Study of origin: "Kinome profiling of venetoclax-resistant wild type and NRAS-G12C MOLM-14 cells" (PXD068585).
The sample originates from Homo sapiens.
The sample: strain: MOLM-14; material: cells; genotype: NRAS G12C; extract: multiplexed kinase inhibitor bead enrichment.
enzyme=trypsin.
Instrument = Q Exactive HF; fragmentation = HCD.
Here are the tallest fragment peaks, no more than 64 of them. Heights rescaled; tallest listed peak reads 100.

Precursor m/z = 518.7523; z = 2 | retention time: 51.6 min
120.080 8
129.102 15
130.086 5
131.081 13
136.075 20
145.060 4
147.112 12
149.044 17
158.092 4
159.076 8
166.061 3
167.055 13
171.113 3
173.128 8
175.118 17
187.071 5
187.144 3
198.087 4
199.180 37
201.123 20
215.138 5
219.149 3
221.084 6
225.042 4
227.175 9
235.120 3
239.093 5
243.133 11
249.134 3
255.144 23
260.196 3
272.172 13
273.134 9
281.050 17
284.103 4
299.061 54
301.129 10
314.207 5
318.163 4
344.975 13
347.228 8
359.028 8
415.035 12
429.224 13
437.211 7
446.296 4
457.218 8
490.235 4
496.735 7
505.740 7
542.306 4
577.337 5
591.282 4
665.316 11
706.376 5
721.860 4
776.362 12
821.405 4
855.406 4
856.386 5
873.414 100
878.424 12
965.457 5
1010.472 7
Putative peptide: ASGDEMVSLK (prob. 90%)
Monoisotopic mass: 1035.4907 Da; Precursor error: -0.6 ppm; Explained intensity: 15%; Protein match: Heat shock protein HSP 90-alpha (HSP90AA1, P07900); Measured neutral mass: 1035.490 Da
Marked peaks: y1-H2O 129.10, y1-NH3 130.09, a2 131.08, y1 147.11, b2 159.08, b3-H2O 198.09, y2 260.20, y3 347.23, y4 446.30, y5 577.34, y6 706.38, y7 821.41, y8 878.42, y9 965.46